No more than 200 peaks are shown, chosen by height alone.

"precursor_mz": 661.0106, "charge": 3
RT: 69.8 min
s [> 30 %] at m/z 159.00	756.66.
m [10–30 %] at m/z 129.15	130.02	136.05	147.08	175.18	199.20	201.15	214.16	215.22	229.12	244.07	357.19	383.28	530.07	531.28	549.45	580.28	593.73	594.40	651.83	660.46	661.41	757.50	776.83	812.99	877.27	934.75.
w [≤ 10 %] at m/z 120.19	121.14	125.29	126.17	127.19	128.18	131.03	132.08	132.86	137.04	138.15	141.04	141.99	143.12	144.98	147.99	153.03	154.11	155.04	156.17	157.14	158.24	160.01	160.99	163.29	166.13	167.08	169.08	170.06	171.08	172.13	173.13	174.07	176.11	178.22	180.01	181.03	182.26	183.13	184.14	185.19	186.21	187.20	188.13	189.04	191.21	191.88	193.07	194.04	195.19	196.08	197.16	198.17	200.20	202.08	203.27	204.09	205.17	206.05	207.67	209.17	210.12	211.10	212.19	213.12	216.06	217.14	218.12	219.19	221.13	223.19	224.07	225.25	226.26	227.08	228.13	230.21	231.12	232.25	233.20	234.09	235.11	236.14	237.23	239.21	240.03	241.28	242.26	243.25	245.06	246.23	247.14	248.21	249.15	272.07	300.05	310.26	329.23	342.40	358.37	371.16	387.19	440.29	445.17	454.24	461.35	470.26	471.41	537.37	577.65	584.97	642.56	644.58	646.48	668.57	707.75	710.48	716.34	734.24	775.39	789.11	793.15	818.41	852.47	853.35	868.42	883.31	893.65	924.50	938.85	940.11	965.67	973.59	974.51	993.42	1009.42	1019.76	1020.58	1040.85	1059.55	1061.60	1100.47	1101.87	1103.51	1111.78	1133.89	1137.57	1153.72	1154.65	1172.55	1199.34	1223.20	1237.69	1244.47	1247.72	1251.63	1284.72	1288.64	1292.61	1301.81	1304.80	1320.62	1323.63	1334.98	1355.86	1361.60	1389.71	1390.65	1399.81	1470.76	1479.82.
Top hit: LDQLPLDGRPTDLPGMSR
P(correct): 99%
Mods: none
Theoretical neutral mass: 1980.0099 Da
Error: +0.1 ppm
Intensity explained: 26%
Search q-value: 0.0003
Protein's organism: Mycolicibacterium smegmatis
Neutral mass: 1980.010 Da
Stretches of unproven order: L6-D7, P10-T11, D12-S17
Peak assignments:
mz,ion
175.18,y1+ +R
775.39,y7+
973.59,y9+ +PT
593.73,y11++ +GR
707.75,y13++ +LD
756.66,y14++ +P
812.99,y15++ +L
877.27,y16++ +Q
934.75,y17++ +D
229.12,b2+ +LD
357.19,b3+ +Q
470.26,b4+ +L
852.47,b8+
157.14,y1-H2O+
549.45,b5-H2O+
201.15,a2+
329.23,a3+
584.97,y11-H2O++ or y16+++
642.56,y12-H2O++ or y6-H2O+
974.51,y9+ isotope

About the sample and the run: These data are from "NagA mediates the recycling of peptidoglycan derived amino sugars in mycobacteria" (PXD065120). In terms of species, the sample is from Mycolicibacterium smegmatis. Experimental condition: material: whole cells; medium: Middlebrook 7H9; time: mid-exponential phase (OD600 0.8); genotype: wild type. Peptides were generated by digestion with trypsin. Which instrument? Orbitrap Fusion. Low-resolution MS/MS; allow 0.5 m/z on fragment masses.